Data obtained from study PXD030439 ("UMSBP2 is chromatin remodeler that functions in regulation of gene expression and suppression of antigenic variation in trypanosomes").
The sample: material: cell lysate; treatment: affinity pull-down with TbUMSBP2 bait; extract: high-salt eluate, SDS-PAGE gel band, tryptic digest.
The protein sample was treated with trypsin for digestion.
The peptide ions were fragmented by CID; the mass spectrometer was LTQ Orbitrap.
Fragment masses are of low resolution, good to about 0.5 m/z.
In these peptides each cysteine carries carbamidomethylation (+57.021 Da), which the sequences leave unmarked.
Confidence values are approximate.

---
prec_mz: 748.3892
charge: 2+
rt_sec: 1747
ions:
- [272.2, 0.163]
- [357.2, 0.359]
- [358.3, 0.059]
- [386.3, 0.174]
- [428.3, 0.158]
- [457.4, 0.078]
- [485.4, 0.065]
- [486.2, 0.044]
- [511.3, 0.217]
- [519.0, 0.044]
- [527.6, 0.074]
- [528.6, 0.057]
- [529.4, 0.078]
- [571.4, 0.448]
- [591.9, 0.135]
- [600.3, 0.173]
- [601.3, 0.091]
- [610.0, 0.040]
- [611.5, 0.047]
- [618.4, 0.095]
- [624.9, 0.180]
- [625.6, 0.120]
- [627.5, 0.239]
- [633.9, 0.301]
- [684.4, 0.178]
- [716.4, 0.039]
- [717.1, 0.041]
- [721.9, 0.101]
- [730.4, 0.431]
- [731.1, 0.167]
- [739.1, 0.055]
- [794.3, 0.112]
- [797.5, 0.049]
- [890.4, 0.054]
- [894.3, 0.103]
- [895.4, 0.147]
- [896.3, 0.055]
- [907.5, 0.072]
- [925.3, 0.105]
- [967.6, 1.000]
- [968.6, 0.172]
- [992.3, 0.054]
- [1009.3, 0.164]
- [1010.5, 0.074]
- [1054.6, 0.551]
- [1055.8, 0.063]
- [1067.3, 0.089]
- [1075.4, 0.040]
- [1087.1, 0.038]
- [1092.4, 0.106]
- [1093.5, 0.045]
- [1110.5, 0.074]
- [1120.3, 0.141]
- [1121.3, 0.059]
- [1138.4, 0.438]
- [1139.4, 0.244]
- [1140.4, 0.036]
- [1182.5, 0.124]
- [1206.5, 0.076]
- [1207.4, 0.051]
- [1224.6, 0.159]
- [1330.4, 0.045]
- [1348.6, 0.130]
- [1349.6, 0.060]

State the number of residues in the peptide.
The peptide is 13 residues long.

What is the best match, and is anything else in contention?
1. ELAQSPWINANPR [very strong]

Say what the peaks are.
| m/z | ion |
|---|---|
| 272.2 | y2 |
| 386.3 | y3 |
| 457.4 | y4 |
| 511.3 | b5-18 |
| 529.4 | b5 |
| 571.4 | y5 |
| 591.9 | y10^2+ |
| 618.4 | y11-18^2+ |
| 627.5 | y11^2+ |
| 684.4 | y6 |
| 907.5 | b8-18 |
| 967.6 | y8 |
| 968.6 | y8 isotope |
| 1054.6 | y9 |
| 1055.8 | y9 isotope |
| 1110.5 | b10 |
| 1224.6 | b11 |

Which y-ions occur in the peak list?
y2, y3, y4, y5, y6, y8, y9, y10 and y11.

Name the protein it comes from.
Aminopeptidase (Tb03.48K5.390, Q582Q6), residues 517 to 529.

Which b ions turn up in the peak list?
b5, b10 and b11.